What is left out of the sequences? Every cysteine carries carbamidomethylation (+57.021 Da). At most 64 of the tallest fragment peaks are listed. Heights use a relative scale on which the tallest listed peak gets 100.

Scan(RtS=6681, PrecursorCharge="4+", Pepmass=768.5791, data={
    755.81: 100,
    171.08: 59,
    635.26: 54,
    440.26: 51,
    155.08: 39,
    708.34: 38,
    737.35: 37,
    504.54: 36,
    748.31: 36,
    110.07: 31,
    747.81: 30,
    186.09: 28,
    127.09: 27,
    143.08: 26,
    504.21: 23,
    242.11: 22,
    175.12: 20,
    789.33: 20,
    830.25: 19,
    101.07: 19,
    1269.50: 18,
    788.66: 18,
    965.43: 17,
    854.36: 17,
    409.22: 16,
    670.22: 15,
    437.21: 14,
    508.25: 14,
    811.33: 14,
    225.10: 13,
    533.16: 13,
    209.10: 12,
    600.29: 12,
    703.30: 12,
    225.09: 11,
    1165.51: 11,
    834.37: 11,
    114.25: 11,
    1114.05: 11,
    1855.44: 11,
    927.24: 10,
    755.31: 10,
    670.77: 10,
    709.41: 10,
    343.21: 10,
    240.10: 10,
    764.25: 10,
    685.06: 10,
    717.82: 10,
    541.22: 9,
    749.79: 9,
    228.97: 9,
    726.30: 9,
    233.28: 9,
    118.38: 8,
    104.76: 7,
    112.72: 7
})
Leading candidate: GPP(ox)GPTGQP(ox)GSPGEQGQP(ox)GAP(ox)GSCDHCPPAR
Reliability: outside chance, 30%
Also possible: other (favoured, 70%)
Precursor neutral mass: 3070.287 Da
Fragment matches: 755.81: y14++, 171.08: internal-P(ox)G, 635.26: y11++, 440.26: y4, 155.08: b2, 708.34: b8, 737.35: y6, 504.54: y14+++ 13C, 110.07: H immonium, 186.09: internal-GQ, 127.09: a2, 143.08: internal-P(ox)G-CO, 504.21: y14+++, 242.11: internal-QP(ox), 175.12: y1, 101.07: Q immonium, 1269.50: y11, 788.66: y23+++, 965.43: b11, 670.22: internal-P(ox)GSCDH, 811.33: y15-NH3++, 533.16: internal-P(ox)GSCD, 600.29: y5, 834.37: y7-H2O, 670.77: y12++, 343.21: y3, 541.22: y9-H2O++

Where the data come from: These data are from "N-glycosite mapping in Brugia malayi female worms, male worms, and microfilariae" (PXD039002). Biological source: Brugia malayi. Enzymatic digestion was performed using trypsin. Spectra from Q Exactive.